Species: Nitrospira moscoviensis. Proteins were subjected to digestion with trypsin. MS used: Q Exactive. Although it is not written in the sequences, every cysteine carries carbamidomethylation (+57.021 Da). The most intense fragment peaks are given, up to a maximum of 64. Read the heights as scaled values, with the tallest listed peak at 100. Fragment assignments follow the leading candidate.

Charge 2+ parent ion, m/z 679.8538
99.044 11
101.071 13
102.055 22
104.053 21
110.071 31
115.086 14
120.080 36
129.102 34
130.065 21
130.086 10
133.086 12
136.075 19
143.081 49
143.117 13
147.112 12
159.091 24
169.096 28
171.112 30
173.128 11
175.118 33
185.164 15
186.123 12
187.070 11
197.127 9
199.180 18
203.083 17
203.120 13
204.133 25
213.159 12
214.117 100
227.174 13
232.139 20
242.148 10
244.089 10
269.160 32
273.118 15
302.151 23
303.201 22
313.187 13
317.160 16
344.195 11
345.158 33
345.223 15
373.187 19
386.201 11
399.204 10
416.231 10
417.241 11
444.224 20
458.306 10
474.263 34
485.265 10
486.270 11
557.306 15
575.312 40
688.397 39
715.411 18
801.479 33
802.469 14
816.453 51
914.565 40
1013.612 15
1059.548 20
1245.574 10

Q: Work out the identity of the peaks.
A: 101.071 = imm. Q, 102.055 = imm. E, 143.117 = a2, 159.091 = imm. W, 171.112 = b2, 175.118 = y1, 232.139 = y2, 345.223 = y3, 458.306 = y4, 715.411 = y6, 816.453 = y7, 1059.548 = y9

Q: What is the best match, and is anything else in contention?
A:
  LGEGWTEQIIGR (very strong)
Another precursor seems to contribute: AAAMVLIITGNVGK, 2+, precursor 679.39. Ions: 143.081 = b2, 147.112 = y1, 204.133 = y2, 214.117 = b3, 303.201 = y3, 345.158 = b4, 417.241 = y4, 444.224 = b5, 474.263 = y5, 557.306 = b6, 575.312 = y6, 688.397 = y7, 801.479 = y8, 914.565 = y9